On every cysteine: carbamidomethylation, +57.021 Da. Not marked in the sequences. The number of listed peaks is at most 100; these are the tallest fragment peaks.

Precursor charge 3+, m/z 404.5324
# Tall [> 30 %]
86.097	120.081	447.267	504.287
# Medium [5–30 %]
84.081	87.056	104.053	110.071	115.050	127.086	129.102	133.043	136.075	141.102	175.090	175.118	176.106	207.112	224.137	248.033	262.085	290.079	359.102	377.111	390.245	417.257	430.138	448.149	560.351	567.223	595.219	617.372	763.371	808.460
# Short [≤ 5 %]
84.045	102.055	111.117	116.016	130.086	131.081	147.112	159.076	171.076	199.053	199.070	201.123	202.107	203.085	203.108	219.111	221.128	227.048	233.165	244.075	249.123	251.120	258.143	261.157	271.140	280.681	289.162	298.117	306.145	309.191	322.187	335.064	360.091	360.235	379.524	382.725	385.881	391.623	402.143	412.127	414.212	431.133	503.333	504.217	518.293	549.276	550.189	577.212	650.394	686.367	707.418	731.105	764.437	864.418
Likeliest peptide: CESAFLSK(gg)R [high]
Modified residues: a diglycine remnant of ubiquitin on K8 | Formula: C50H82N16O17S | Precursor mass error: -0.9 ppm | Backbone bonds with an ion: 7 of 8 | From protein: Large ribosomal subunit protein eL24 (Rpl24, Q8BP67) | Position in protein: 36-44 | Neutral mass: 1210.575 Da | Order taken from the database: C1-E2
Assigned peaks:
  175.118 y1
  417.257 y2
  504.287 y3
  617.372 y4
  309.191 y4 2+
  764.437 y5
  382.725 y5 2+
  290.079 b2
  377.111 b3
  448.149 b4
  595.219 b5
  359.102 b3-H2O
  430.138 b4-H2O
  577.212 b5-H2O
  133.043 a1
  262.085 a2
  567.223 a5
  131.081 int. SA-CO
  159.076 int. SA
  201.123 int. LS
  219.111 int. AF
  233.165 int. FL-CO
  261.157 int. FL
  306.145 int. SAF
  84.045 Imm-E-H2O
  86.097 Imm-L/I
  102.055 Imm-E
  120.081 Imm-F

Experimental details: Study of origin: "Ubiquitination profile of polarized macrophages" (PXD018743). In terms of species, the sample is from Mus musculus. Sample conditions: material: macrophages; treatment: vehicle (PBS); extract: K-ε-GG ubiquitin remnant peptide enrichment. Proteins were digested with trypsin. Setup: Q Exactive, HCD.